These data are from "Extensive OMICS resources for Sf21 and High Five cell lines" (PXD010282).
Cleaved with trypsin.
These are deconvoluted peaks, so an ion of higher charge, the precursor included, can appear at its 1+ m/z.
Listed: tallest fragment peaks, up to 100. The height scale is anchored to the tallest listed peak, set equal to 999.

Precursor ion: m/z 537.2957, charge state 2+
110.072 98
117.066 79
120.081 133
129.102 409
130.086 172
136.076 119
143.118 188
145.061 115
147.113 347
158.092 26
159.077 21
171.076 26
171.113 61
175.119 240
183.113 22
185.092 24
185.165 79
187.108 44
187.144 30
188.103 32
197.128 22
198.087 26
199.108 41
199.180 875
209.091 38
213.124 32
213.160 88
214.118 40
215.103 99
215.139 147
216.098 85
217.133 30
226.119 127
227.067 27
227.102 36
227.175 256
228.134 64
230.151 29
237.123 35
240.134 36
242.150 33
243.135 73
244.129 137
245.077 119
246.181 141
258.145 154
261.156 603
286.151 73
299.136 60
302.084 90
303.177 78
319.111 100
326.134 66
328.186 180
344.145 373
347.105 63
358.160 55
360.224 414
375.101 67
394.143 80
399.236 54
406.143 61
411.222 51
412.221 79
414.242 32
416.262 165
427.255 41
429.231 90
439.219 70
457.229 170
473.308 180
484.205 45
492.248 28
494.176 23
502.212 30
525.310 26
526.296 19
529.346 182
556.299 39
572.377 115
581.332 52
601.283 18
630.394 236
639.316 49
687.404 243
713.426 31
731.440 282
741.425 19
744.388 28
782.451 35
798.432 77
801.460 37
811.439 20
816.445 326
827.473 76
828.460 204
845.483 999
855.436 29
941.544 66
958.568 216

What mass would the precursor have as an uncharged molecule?
1072.577 Da, where the mass equals 2 times (m/z − 1.00728).

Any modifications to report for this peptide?
No reportable modification.

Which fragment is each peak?
y_1 (147.113), y_2 (261.156), y_3 (360.224), y_4 (473.308), y_5 (572.377), y_6 (687.404), y_7 (816.445), b_2 (145.061), b_3 (258.145), b_5 (502.212), b_6 (601.283), y_1-18 (129.102), y_1-17 (130.086), y_2-17 (244.129), y_7-18 (798.432), b_3-18 (240.134), b_5-18 (484.205), a_2 (117.066), a_3 (230.151), int. EDV-18 (326.134), int. DVI (328.186), int. EDV (344.145), int. IED (358.160), int. DVIV (427.255), int. IEDV (457.229)

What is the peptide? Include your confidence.
SGIEDVIVNK
Certainty: 99%
Alternatives: none

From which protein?
SFRICE_004435 (SFRICE_004435, A0A2H1VMH2, Spodoptera frugiperda), residues 301 to 310 (shared; other genes: 2).

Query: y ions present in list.
y1, y2, y3, y4, y5, y6 and y7.

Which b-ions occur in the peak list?
b2, b3, b5 and b6.